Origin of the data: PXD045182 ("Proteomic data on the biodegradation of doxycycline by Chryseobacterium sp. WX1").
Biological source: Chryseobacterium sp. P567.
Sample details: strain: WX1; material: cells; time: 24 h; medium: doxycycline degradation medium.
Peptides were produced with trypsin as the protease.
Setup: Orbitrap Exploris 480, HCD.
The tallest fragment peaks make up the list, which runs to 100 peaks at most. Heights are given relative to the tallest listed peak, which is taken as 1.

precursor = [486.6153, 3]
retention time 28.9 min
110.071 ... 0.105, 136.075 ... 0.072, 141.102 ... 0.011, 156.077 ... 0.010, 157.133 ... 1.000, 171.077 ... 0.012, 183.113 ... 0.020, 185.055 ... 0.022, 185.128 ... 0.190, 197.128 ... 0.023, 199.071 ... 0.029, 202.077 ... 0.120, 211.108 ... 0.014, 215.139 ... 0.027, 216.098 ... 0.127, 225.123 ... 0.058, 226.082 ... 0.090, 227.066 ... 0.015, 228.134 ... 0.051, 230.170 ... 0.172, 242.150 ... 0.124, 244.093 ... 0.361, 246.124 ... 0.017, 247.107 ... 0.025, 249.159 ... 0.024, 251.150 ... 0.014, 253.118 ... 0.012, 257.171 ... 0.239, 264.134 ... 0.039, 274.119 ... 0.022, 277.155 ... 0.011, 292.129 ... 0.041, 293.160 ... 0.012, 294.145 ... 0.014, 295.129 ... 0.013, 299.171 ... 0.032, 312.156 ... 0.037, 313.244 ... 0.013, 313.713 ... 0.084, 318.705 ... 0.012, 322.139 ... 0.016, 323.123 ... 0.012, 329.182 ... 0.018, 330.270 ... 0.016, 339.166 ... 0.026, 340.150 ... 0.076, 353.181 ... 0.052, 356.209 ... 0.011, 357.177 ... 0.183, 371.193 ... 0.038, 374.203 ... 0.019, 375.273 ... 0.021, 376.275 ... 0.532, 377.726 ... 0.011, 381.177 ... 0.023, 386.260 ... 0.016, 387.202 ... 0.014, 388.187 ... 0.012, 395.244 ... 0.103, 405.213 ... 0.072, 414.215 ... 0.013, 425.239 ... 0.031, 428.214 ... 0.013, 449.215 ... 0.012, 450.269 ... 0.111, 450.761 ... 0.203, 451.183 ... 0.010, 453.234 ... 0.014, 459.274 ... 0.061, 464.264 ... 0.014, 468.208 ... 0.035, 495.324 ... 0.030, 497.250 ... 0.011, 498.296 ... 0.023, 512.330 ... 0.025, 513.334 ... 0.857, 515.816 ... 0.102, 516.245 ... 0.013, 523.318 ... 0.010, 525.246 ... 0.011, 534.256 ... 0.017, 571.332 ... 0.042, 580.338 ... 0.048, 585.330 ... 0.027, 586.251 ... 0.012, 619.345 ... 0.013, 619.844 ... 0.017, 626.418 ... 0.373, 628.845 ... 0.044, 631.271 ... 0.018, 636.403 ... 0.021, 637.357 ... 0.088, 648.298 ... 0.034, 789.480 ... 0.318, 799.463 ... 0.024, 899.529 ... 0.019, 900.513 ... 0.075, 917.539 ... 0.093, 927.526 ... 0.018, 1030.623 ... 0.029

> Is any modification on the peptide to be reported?
Yes, it has a TMT 6/10/11-plex tag on K10.

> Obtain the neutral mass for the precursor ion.
Using (m/z − 1.00728) × 3, the mass is 1456.824 Da.

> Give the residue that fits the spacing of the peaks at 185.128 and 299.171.
Delta = 114.043; match: asparagine (N) (residue mass 114.043).

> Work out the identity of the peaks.
376.275 (y1 +K(+229.16)), 513.334 (y2 +H), 257.171 (y2^2), 626.418 (y3 +L), 313.713 (y3^2), 789.480 (y4 +Y), 395.244 (y4^2), 917.539 (y5 +Q), 459.274 (y5^2), 1030.623 (y6 +L), 515.816 (y6^2), 580.338 (y7^2 +E), 637.357 (y8^2 +N), 425.239 (y8^3), 185.128 (b2 +AL), 299.171 (b3 +N), 428.214 (b4 +E), 495.324 (y2-18), 900.513 (y5-17), 450.761 (y5-17^2), 571.332 (y7-18^2), 628.845 (y8-17^2), 157.133 (a2), 216.098 (internal-NE-28), 226.082 (internal-NE-18), 228.134 (internal-LN), 242.150 (internal-LQ), 244.093 (internal-NE), 249.159 (internal-YL-28), 251.150 (internal-LH), 264.134 (internal-QY-28), 277.155 (internal-YL), 292.129 (internal-QY), 339.166 (internal-LNE-18), 353.181 (internal-ELQ-18), 357.177 (internal-LNE), 371.193 (internal-ELQ), 405.213 (internal-LQY), 414.215 (internal-YLH), 534.256 (internal-ELQY), 110.071 (imm(H)), 136.075 (imm(Y)), 230.170 (cleaved tag)

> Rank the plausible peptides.
ALNELQYLHK(+229.16), firm